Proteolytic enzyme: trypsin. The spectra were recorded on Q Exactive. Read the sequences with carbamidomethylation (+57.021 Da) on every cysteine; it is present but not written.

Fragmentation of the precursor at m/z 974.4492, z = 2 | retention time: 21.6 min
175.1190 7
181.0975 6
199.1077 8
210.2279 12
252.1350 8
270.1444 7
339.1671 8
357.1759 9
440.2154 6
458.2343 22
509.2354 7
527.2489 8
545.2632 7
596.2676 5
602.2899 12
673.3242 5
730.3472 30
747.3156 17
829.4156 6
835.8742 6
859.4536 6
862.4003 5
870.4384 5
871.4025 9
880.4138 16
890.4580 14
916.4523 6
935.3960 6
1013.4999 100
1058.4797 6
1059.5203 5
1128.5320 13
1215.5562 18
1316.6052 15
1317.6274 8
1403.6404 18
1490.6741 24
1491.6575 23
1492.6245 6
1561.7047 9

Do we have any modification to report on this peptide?
No, none.

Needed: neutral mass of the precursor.
Computed: 1946.884 Da. Method: (m/z − 1.00728) × 2.

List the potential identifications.
TSPTASSTSDPSVGAGSPGER - firm

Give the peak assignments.
175.1190 = y(1); 458.2343 = y(4); 602.2899 = y(6); 673.3242 = y(7); 730.3472 = y(8); 829.4156 = y(9); 916.4523 = y(10); 1013.4999 = y(11); 1128.5320 = y(12); 1215.5562 = y(13); 1316.6052 = y(14); 1561.7047 = y(17); 880.4138 = y(19)++; 545.2632 = b(6); 935.3960 = b(10); 1403.6404 = b(16); 1490.6741 = b(17); 871.4025 = y(19)-H2O++; 440.2154 = b(5)-H2O; 527.2489 = b(6)-H2O; 181.0975 = int PT-H2O; 199.1077 = int PT; 252.1350 = int PTA-H2O; 270.1444 = int PTA; 357.1759 = int SPTA

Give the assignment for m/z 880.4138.
The m/z 880.4138 peak is y(19)++, meaning the last 19 residues (PTASSTSDPSVGAGSPGER), charge 2+.

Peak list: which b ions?
b6, b10, b16 and b17.